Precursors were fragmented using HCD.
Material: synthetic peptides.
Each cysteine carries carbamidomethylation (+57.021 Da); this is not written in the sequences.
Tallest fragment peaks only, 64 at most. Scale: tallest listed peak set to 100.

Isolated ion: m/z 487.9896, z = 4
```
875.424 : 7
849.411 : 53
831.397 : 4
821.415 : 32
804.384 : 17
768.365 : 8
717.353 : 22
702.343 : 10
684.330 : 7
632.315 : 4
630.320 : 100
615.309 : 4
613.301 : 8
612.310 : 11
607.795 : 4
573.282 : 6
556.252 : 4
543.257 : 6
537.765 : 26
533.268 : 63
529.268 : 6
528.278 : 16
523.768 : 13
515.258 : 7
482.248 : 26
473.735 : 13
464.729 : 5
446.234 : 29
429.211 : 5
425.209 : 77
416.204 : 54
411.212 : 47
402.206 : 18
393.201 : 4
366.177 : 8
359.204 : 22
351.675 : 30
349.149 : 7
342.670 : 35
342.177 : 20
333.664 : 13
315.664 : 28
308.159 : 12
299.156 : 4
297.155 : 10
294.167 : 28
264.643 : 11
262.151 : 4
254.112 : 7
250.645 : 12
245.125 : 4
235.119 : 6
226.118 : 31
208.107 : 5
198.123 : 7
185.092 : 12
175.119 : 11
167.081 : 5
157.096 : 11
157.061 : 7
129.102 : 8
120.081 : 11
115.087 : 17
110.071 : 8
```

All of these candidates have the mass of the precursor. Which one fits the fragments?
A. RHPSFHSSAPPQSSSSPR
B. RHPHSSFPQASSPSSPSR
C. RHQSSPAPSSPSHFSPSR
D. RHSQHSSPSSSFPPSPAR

Candidate B: RHPHSSFPQASSPSSPSR. Totals of matched b and y ions: 7 for A, 22 for B, 6 for C and 3 for D.

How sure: firm
Ions assigned:
- H immonium, 110.071
- F immonium, 120.081
- internal SP-CO, 157.096
- internal SP-H2O, 167.081
- y1, 175.119
- internal SP, 185.092
- internal PQ-CO, 198.123
- internal PQ, 226.118
- internal HP, 235.119
- y2-NH3, 245.125
- y2, 262.151
- b4++, 264.643
- b2, 294.167
- internal PQA, 297.155
- b5-H2O++, 299.156
- b5++, 308.159
- y6++, 315.664
- y3-NH3, 342.177
- b6-H2O++, 342.670
- b6++, 351.675
- y3, 359.204
- b7-H2O++, 416.204
- b7++, 425.209
- y4-NH3, 429.211
- y4, 446.234
- b8-H2O++, 464.729
- b8++, 473.735
- y5-H2O, 515.258
- b4, 528.278
- y5, 533.268
- b9++, 537.765
- internal PHSSF, 556.252
- b10++, 573.282
- b11-H2O++, 607.795
- y6-H2O, 612.310
- b5, 615.309
- y6, 630.320
- b6-H2O, 684.330
- b6, 702.343
- y7, 717.353
- y8, 804.384
- a7, 821.415
- b7-H2O, 831.397
- b7, 849.411
- y9, 875.424